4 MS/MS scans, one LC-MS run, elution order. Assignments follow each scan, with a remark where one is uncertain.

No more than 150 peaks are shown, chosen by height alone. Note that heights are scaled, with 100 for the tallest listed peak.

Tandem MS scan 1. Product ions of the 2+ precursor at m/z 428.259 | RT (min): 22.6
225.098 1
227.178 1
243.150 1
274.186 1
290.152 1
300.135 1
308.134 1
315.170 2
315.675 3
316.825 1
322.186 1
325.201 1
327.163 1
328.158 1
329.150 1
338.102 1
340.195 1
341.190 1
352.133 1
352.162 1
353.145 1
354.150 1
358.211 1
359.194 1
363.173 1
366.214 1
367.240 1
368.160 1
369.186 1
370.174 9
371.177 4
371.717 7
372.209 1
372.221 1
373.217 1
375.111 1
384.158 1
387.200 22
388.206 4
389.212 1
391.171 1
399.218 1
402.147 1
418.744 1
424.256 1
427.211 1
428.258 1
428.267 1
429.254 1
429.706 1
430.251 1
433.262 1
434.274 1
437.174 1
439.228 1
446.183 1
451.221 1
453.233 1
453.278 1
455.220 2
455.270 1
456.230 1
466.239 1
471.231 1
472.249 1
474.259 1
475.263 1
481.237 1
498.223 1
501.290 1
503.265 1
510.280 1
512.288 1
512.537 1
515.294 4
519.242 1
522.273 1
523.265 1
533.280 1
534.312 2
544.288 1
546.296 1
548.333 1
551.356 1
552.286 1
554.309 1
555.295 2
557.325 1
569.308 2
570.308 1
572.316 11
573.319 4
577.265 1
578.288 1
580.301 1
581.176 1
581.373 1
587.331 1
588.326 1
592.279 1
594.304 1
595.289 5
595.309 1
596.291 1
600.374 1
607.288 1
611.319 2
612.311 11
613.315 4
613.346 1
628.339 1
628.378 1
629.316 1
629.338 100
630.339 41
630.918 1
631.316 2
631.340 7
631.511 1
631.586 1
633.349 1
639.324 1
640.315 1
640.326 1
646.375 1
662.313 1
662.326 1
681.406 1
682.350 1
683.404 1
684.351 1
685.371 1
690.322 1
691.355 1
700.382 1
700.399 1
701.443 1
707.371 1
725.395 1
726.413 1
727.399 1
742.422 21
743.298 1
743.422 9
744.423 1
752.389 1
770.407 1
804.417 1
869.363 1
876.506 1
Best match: LIGGKPDR - 0.99
Formula: C37H66N12O11
Explained intensity: 71%
Bonds covered: 5 of 7
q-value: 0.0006
Annotation: y3 (387.200); y4 (515.294); y5 (572.316); y6 (629.338); y6 2+ (315.170); y7 (742.422); y7 2+ (371.717); b2 (227.178); y3-H2O (369.186); y3-NH3 (370.174); y5-H2O (554.309); y5-NH3 (555.295); y6-NH3 (612.311); y7-NH3 (725.395); parent 2+ (428.258); y3-NH3 13C (371.177); y7 2+ 13C (372.221); y3 13C (388.206); y3 13C2 (389.212); y5 13C (573.319); y6-NH3 13C (613.315); y6 13C (630.339); y6 13C2 (631.340); y7 13C (743.422); y7 13C2 (744.423)

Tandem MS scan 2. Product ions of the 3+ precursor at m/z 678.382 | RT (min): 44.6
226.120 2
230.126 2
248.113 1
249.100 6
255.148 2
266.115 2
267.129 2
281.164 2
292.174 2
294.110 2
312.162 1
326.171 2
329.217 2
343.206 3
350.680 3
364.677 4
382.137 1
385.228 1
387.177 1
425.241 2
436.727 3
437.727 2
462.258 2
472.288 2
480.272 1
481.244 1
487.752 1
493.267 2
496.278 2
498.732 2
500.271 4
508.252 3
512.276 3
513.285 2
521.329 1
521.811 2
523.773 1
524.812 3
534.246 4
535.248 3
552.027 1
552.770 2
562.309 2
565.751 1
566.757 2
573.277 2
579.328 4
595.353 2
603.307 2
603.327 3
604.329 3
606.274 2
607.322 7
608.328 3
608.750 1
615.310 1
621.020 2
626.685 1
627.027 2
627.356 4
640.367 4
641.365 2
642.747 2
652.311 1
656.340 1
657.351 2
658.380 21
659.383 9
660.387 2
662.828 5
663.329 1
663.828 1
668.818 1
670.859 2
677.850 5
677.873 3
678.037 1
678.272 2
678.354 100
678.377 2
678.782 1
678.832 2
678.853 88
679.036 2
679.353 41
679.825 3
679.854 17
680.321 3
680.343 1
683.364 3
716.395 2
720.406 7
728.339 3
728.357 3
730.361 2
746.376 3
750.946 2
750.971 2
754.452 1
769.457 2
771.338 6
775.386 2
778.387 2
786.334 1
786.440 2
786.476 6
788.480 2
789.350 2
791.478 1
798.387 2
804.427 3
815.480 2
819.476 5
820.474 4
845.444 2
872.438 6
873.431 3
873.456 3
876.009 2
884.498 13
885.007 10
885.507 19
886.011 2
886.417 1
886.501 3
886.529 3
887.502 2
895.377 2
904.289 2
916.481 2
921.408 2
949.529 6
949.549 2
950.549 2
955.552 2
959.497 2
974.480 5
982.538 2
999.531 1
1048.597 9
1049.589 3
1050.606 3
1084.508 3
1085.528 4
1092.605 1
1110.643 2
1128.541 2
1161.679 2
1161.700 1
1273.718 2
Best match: HQPGGGKVQ[Ammonia-loss]IVYKPVDLSK - 0.70
Annotation: y4 (462.258); y5 2+ (281.164); y6 (658.380); y7 (786.476); y8 (949.529); y9 (1048.597); y9 2+ (524.812); y10 (1161.679); y17 2+ (884.498); b6 (534.246); b9 (872.438); b9 2+ (436.727); b10 2+ (493.267); b15 2+ (786.440); y3-H2O (329.217); y6-H2O (640.367); y7-NH3 (769.457); y7-NH3 2+ (385.228); y17-NH3 2+ (876.009); b2-H2O (248.113); b2-NH3 (249.100); parent 3+ (678.377); internal-PVDL (425.241); internal-PVDLS (512.276); y6-H2O 13C (641.365); y6 13C (659.383); y6 13C2 (660.387); y17 2+ 13C (885.007); y17 2+ 13C2 (885.507); y17 2+ 13C3 (886.011)

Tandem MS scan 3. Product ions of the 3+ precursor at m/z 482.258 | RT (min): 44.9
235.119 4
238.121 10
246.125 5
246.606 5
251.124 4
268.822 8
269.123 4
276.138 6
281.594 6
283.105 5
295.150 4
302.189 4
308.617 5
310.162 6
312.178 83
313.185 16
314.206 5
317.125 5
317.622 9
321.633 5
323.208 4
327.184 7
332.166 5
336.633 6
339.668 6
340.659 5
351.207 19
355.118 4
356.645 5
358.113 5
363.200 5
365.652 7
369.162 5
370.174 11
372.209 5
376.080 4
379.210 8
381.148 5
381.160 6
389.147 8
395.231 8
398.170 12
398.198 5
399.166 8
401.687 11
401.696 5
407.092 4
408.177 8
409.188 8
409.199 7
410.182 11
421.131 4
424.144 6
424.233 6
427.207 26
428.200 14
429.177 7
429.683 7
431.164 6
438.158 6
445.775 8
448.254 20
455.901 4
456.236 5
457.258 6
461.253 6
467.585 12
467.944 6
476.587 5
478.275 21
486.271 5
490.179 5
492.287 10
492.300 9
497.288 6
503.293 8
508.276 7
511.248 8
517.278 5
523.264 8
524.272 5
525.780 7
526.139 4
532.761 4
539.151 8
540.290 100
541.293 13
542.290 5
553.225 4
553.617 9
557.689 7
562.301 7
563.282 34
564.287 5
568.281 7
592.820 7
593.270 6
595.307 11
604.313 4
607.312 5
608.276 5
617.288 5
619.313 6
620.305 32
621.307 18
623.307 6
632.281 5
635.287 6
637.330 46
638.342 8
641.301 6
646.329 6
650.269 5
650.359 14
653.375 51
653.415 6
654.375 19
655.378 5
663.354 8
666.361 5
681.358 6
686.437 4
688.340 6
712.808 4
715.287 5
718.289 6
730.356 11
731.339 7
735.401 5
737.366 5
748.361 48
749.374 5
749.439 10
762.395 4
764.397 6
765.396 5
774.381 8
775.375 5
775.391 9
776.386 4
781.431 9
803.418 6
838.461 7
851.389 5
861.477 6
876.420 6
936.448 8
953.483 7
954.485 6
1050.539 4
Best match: T[Dehydrated]TPLPDGQILDHR - 0.55 or TT[Dehydrated]PLPDGQILDHR - 0.30
Positional isomers that this scan does not fully resolve.
Annotation for the first candidate: y2 (312.178); y3 (427.207); y4 (540.290); y5 (653.375); y6 (781.431); y7 (838.461); y8 (953.483); y9 (1050.539); y9 2+ (525.780); y12 2+ (681.358); b4 (395.231); b5 (492.287); b6 (607.312); y2-NH3 (295.150); y3-H2O (409.199); y3-NH3 (410.182); y4-NH3 (523.264); y6-NH3 (764.397); y8-NH3 (936.448); b7-H2O (646.329); b8-H2O (774.381); b8-NH3 (775.375); parent-NH3 3+ (476.587); internal-PDGQ (398.170); y2 13C (313.185); y4-NH3 13C (524.272); y4 13C (541.293); y5 13C (654.375); y5 13C2 (655.378); y6-NH3 13C (765.396); b8-NH3 13C (776.386); y8 13C (954.485)

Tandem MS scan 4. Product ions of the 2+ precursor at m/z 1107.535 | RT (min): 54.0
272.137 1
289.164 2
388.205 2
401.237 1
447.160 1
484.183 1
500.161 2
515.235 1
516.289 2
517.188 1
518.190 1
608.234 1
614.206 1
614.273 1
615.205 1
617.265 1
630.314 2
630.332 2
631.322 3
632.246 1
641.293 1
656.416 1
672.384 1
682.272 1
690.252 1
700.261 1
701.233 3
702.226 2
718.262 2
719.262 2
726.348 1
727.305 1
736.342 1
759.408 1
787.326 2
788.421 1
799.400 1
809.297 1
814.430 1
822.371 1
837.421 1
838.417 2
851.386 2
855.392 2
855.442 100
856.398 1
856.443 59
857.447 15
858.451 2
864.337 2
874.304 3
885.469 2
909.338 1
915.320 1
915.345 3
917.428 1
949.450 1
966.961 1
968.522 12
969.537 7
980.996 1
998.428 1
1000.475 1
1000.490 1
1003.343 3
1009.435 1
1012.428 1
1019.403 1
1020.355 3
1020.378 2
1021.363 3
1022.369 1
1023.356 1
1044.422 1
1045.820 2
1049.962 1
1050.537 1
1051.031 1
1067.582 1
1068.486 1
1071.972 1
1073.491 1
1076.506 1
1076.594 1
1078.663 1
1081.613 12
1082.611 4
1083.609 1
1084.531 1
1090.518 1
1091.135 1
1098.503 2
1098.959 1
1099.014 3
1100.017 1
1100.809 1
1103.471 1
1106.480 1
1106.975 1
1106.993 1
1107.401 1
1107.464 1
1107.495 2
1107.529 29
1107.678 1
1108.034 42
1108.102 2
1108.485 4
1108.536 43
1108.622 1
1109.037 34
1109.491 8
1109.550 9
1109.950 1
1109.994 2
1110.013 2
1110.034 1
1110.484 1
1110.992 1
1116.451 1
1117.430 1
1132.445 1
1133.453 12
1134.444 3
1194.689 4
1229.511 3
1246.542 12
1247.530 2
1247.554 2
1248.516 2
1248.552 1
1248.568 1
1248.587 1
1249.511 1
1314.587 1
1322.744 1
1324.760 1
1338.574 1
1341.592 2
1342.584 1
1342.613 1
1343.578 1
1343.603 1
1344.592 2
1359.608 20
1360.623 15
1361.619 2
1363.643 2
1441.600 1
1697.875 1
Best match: NTN[Deamidated]DANSC[Propionamide]QIIIPQNQVNR - 0.75 or N[Deamidated]TNDANSC[Propionamide]QIIIPQNQVNR - 0.20
Positional isomers that this scan does not fully resolve.
Annotation for the first candidate: y2 (289.164); y4 (516.289); y5 (630.332); y7 (855.442); y8 (968.522); y9 (1081.613); y10 (1194.689); y11 (1322.744); y14 (1697.875); b5 (517.188); b7 (718.262); b9 (1020.378); b10 (1133.453); b11 (1246.542); b12 (1359.608); y2-NH3 (272.137); y7-NH3 (838.417); b5-NH3 (500.161); b6-NH3 (614.206); b7-H2O (700.261); b7-NH3 (701.233); b8-H2O (874.304); b9-NH3 (1003.343); b11-NH3 (1229.511); b12-H2O (1341.592); parent-NH3 2+ (1099.014); parent 2+ (1107.529); y7 13C (856.443); y7 13C2 (857.447); y7 13C3 (858.451); y9 13C (1082.611); y9 13C2 (1083.609); parent 2+ 13C (1108.034); parent 2+ 13C2 (1108.536); parent 2+ 13C3 (1109.037); b11 13C (1247.554); b11 13C2 (1248.552); b12-H2O 13C (1342.584); b12-H2O 13C2 (1343.578)

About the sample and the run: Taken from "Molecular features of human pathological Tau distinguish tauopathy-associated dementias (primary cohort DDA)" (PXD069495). The sample analysed here came from Homo sapiens. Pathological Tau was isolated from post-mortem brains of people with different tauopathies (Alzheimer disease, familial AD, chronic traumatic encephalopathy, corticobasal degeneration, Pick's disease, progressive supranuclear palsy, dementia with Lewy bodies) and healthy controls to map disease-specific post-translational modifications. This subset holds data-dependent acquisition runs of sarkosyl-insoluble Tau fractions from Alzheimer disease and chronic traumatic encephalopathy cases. Recorded for this sample: material: cerebral cortex; clinical group: chronic traumatic encephalopathy; extract: sarkosyl-insoluble fraction. The peptides result from digestion with trypsin. Spectra were acquired on timsTOF Pro.